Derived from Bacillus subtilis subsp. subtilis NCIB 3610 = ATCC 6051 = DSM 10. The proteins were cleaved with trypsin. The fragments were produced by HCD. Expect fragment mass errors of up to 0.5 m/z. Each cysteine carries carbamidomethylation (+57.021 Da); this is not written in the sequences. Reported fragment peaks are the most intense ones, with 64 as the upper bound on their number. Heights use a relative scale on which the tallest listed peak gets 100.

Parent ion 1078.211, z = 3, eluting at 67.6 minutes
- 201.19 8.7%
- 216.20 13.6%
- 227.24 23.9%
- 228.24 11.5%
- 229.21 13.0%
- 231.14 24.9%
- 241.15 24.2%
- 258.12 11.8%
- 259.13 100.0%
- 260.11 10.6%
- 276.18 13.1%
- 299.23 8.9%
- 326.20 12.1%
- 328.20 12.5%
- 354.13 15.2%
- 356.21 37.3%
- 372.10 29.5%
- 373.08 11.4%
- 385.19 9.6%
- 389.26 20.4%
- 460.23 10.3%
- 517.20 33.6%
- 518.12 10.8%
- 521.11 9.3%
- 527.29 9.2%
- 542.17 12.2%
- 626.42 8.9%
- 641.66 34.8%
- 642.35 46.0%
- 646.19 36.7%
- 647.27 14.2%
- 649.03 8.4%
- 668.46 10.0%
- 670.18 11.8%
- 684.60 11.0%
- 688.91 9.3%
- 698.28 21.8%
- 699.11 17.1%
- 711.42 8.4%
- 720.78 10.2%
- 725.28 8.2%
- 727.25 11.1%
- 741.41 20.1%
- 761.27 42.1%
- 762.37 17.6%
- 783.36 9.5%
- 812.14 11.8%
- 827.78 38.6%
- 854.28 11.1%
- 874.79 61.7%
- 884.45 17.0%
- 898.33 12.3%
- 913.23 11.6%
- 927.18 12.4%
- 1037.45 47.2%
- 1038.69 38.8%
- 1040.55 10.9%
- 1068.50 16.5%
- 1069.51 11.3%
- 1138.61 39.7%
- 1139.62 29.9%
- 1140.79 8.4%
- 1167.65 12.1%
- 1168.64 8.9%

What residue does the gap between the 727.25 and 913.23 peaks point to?
Observed 185.98, residue mass 186.08, matched to tryptophan (W).

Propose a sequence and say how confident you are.
EELPEEWKLDGLVDLINTTYLDEGALEK (near certain)

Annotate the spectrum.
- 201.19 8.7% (unassigned)
- 216.20 13.6% (unassigned)
- 227.24 23.9% (unassigned)
- 228.24 11.5% (unassigned)
- 229.21 13.0% (unassigned)
- 231.14 24.9% (unassigned)
- 241.15 24.2% (unassigned)
- 258.12 11.8% (y_2-H2O)
- 259.13 100.0% (b_2)
- 260.11 10.6% (unassigned)
- 276.18 13.1% (y_2)
- 299.23 8.9% (unassigned)
- 326.20 12.1% (unassigned)
- 328.20 12.5% (unassigned)
- 354.13 15.2% (b_3-H2O)
- 356.21 37.3% (unassigned)
- 372.10 29.5% (b_3)
- 373.08 11.4% (unassigned)
- 385.19 9.6% (unassigned)
- 389.26 20.4% (y_3)
- 460.23 10.3% (y_4)
- 517.20 33.6% (y_5)
- 518.12 10.8% (y_5 isotope)
- 521.11 9.3% (b_8²⁺)
- 527.29 9.2% (unassigned)
- 542.17 12.2% (unassigned)
- 626.42 8.9% (unassigned)
- 641.66 34.8% (unassigned)
- 642.35 46.0% (unassigned)
- 646.19 36.7% (y_6)
- 647.27 14.2% (y_6 isotope)
- 649.03 8.4% (unassigned)
- 668.46 10.0% (unassigned)
- 670.18 11.8% (unassigned)
- 684.60 11.0% (unassigned)
- 688.91 9.3% (unassigned)
- 698.28 21.8% (unassigned)
- 699.11 17.1% (unassigned)
- 711.42 8.4% (unassigned)
- 720.78 10.2% (unassigned)
- 725.28 8.2% (unassigned)
- 727.25 11.1% (b_6)
- 741.41 20.1% (unassigned)
- 761.27 42.1% (y_7)
- 762.37 17.6% (y_7 isotope)
- 783.36 9.5% (unassigned)
- 812.14 11.8% (unassigned)
- 827.78 38.6% (b_14²⁺)
- 854.28 11.1% (unassigned)
- 874.79 61.7% (b_15-H2O²⁺ or y_8)
- 884.45 17.0% (unassigned)
- 898.33 12.3% (unassigned)
- 913.23 11.6% (b_7)
- 927.18 12.4% (unassigned)
- 1037.45 47.2% (y_9)
- 1038.69 38.8% (unassigned)
- 1040.55 10.9% (unassigned)
- 1068.50 16.5% (unassigned)
- 1069.51 11.3% (unassigned)
- 1138.61 39.7% (y_10)
- 1139.62 29.9% (y_10 isotope)
- 1140.79 8.4% (unassigned)
- 1167.65 12.1% (unassigned)
- 1168.64 8.9% (unassigned)

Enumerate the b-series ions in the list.
b2, b3, b6, b7, b8 and b14.

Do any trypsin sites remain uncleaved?
1 in total, after K8.

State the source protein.
Protein translocase subunit SecA (secA, P28366), residues 646 to 673.